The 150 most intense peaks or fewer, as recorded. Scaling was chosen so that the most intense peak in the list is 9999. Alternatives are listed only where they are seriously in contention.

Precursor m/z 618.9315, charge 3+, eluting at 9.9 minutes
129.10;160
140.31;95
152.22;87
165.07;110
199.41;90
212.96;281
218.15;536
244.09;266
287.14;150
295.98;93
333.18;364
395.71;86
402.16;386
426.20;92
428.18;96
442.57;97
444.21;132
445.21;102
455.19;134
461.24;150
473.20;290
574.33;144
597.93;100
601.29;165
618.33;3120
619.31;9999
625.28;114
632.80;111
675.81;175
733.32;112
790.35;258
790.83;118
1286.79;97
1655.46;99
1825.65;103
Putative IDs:
1) M[Oxidation]QNDTTDNETAEKEGR, 90%
PTMs: oxidation on M1; Calculated mass: 1853.7697 Da; Share of listed intensity explained: 5%; Bonds covered: 5 of 15; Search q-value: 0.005; Order taken from the database: M1-Q2, T6-E9, T10-R16
Fragment ions:
y14++	790.35
y12++	675.81
y5-NH3	601.29
y11++	625.28
y13++	733.32
y7++	395.71

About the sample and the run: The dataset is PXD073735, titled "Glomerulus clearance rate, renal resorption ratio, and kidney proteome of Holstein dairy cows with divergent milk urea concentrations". The sample was sourced from Bos taurus. The sample: strain: German Holstein; material: kidney cortex and medulla; medium: total mixed ration, 15% crude protein. The digesting enzyme was trypsin. Instrument used: Q Exactive HF.